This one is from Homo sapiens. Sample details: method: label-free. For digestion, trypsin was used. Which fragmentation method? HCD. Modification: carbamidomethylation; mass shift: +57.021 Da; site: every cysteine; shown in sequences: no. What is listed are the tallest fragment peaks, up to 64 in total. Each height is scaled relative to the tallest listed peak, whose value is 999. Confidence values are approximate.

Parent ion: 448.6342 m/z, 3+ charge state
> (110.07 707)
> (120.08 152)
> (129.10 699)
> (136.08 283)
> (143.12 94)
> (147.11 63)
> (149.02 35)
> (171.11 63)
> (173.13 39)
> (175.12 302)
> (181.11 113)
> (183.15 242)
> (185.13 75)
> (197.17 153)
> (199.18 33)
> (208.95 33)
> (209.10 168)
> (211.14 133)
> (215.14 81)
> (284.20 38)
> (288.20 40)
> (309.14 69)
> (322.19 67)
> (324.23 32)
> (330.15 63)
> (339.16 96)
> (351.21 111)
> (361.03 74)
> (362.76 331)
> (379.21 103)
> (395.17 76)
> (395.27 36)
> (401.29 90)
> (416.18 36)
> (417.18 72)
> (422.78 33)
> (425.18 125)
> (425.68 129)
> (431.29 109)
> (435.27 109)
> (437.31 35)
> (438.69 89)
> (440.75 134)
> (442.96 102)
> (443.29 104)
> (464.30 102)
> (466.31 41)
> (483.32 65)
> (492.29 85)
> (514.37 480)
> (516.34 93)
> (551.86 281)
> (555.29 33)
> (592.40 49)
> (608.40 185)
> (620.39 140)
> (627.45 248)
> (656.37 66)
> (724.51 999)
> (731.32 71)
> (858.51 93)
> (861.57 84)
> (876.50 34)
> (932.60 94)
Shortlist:
* KLAVAHPLLLLR	99%
Modified residues: none; Chemical formula: C64H114N18O13; Error: -0.4 ppm
Ion assignments:
* 110.07 = imm(H)
* 143.12 = int AV-CO
* 171.11 = int AV
* 175.12 = y1
* 181.11 = int AH-CO
* 183.15 = int PL-CO
* 185.13 = int LA
* 209.10 = int AH
* 211.14 = int PL
* 284.20 = int LAV
* 288.20 = y2
* 324.23 = int PLL
* 362.76 = y6++
* 379.21 = int AVAH
* 395.27 = b4-NH3
* 401.29 = y3
* 431.29 = y7++
* 437.31 = int PLLL
* 442.96 = prec-NH3+++
* 443.29 = prec-NH3+++ 13C
* 466.31 = b5-NH3
* 483.32 = b5
* 514.37 = y4
* 516.34 = y9++
* 551.86 = y10++
* 608.40 = y11++
* 620.39 = b6
* 627.45 = y5
* 724.51 = y6
* 861.57 = y7
* 932.60 = y8